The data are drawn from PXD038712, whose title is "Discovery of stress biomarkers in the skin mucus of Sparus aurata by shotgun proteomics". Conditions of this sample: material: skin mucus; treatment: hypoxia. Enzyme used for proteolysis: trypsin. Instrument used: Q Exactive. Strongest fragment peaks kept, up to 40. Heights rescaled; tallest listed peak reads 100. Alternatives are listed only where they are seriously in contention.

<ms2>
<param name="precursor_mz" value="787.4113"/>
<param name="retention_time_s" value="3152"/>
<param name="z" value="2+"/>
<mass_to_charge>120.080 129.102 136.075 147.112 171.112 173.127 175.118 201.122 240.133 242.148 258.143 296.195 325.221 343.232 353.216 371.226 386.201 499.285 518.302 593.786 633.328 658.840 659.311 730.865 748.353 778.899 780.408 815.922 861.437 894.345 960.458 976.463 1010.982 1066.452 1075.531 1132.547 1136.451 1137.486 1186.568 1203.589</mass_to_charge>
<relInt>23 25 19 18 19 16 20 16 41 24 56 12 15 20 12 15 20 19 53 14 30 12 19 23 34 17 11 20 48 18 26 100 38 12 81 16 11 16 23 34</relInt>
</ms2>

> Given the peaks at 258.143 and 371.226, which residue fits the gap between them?
Measured gap 113.083 versus residue mass 113.084: a match to leucine or isoleucine (L/I).

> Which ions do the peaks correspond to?
y1 +K (147.112); y4 +SRQ (518.302); y5 +D (633.328); y6 +D (748.353); y7 +I (861.437); y8 +D (976.463); y9 +V (1075.531); y10 +Q (1203.589); y11 2+ +L (658.840); y13 2+ +GS (730.865); b2 +IG (171.112); b3 +S (258.143); b4 +L (371.226); b5 +Q (499.285); y1-H2O (129.102); y10-NH3 (1186.568); y10-NH3 2+ (593.786); b3-H2O (240.133); b4-H2O (353.216); a4 (343.232); prec-NH3 2+ (778.899); internal SL-CO (173.127); internal SL (201.122); internal LQ (242.148); internal GSLQ (386.201)

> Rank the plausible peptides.
IGSLQVDIDDSRQK (0.99)

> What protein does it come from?
Homer scaffold protein 2 (HOMER2, A0A671Y710), residues 317 to 330.

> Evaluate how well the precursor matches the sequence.
Calculated m/z: 787.4127; error: -1.7 ppm.

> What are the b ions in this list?
b2, b3, b4 and b5.